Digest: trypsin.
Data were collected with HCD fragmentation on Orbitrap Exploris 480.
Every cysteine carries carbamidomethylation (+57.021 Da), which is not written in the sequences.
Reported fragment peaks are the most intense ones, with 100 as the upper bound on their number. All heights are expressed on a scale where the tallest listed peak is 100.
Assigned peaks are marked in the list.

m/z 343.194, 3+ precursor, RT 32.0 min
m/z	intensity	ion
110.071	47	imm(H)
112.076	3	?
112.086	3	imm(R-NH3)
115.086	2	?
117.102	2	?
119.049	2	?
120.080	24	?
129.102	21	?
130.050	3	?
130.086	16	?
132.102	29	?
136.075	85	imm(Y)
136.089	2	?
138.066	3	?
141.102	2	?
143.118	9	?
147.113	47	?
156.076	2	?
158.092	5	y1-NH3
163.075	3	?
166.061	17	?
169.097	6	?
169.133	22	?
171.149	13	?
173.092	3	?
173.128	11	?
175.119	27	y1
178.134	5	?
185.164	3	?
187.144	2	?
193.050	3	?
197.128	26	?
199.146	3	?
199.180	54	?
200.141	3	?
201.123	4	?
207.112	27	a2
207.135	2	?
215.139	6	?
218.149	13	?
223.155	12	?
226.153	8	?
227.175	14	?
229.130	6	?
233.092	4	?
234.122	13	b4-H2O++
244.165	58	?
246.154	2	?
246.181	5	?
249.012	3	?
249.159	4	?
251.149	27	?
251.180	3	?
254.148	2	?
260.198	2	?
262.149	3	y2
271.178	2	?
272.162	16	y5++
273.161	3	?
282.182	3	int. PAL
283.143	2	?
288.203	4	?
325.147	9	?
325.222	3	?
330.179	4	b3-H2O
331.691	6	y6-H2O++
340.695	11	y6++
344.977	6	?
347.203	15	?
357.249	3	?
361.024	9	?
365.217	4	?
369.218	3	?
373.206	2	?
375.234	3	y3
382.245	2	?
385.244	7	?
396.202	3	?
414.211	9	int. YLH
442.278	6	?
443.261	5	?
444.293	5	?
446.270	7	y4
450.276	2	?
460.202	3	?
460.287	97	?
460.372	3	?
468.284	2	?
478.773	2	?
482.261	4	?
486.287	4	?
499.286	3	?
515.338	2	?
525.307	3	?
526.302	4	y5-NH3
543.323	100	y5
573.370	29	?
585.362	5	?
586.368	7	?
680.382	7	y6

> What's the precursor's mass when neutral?
1026.560 Da, calculated as (m/z − 1.00728) × 3.

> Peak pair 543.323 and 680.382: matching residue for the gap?
The gap is 137.059, which matches histidine (H), residue mass 137.059.

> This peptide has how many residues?
9 residues long.

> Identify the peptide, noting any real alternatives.
AYLHPALSR
Confidence in the match: very high

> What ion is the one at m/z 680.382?
m/z 680.382 = y6; the last 6 residues (HPALSR), charge 1+.